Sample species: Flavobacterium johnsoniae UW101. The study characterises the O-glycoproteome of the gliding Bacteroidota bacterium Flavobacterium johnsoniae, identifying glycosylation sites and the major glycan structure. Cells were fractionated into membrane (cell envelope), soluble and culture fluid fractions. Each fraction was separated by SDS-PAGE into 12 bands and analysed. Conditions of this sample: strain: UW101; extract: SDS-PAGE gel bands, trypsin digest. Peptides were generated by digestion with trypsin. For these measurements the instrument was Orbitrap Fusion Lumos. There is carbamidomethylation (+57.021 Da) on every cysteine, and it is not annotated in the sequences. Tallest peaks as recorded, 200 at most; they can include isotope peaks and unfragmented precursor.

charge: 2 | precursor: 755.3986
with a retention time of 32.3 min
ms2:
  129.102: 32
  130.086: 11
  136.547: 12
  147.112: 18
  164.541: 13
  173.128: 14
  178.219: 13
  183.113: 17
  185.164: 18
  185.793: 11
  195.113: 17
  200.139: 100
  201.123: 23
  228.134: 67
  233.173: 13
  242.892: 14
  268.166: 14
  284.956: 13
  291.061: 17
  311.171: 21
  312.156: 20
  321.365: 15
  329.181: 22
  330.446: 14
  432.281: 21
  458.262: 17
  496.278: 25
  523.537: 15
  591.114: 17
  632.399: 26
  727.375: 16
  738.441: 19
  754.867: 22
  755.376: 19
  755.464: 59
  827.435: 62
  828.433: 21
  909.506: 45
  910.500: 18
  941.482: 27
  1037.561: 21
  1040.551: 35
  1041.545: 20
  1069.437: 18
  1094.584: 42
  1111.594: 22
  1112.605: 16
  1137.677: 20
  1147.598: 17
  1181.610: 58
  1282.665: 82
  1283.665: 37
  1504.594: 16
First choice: NLTSGQNYSLTALK
Probability correct: 99%
Modified residues: none | Molecular formula: C65H108N18O23 | Calculated mass: 1508.7835 Da | Intensity explained: 50% | Backbone bonds with an ion: 8 of 13 | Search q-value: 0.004 | Protein: Chitinase ChiA (chiA, A5FB63) | Location: 513-526 | Observed mass: 1508.783 Da | Cleavage: one end was not made by the enzyme | Order taken from the database: N1-L2, N7-Y8, S9-L10, T11-L13
Ions assigned: 129.102: y1-H2O | 130.086: y1-NH3 | 147.112: y1 | 173.128: int. SL-CO | 183.113: int. SL-H2O | 200.139: a2 | 201.123: int. SL | 228.134: b2 | 311.171: b3-H2O | 312.156: b3-NH3 | 329.181: b3 | 432.281: y4 | 632.399: y6 | 909.506: y8 | 1037.561: y9 | 1094.584: y10 | 1181.610: y11 | 1282.665: y12 | 1283.665: y12+i